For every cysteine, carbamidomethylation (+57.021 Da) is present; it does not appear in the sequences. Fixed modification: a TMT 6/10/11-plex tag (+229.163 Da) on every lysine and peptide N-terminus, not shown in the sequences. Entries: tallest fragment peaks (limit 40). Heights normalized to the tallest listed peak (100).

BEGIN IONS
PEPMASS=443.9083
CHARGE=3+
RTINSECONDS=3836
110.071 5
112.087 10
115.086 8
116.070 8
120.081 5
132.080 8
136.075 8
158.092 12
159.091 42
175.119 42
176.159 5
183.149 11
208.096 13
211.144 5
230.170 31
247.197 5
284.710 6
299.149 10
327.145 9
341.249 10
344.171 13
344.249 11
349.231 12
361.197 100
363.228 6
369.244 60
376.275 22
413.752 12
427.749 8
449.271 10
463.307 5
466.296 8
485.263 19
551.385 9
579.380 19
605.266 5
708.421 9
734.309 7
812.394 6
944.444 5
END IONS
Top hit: RPLEEDWR
Confidence in the match: almost certain, 99%
Elemental formula: C56[13C]4H93N16[15N]O17
Precursor mass error: -0.7 ppm
Matched intensity: 59%
Backbone bonds with an ion: 6 of 7
Labelled peaks: 112.087 immonium R-NH3 | 158.092 y1-NH3 | 159.091 immonium W | 175.119 y1 | 183.149 internal PL-CO | 211.144 internal PL | 230.170 whole tag | 344.171 y2-NH3 | 361.197 y2 | 363.228 b4^2+ | 427.749 b5^2+ | 466.296 b2-NH3 | 485.263 b6^2+ | 579.380 b3-NH3 | 605.266 y4 | 708.421 b4-NH3 | 734.309 y5 | 944.444 y7

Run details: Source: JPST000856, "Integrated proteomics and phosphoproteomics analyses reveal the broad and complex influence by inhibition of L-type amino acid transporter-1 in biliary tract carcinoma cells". Species sampled: Homo sapiens. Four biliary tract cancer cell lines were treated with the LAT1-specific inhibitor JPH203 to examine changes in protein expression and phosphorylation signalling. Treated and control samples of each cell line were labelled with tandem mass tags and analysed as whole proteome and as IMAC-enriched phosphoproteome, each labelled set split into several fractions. The sample: strain: KKU-213; material: biliary tract cancer cells; extract: whole proteome. Peptides were generated by digestion with trypsin. Instrument | Q Exactive.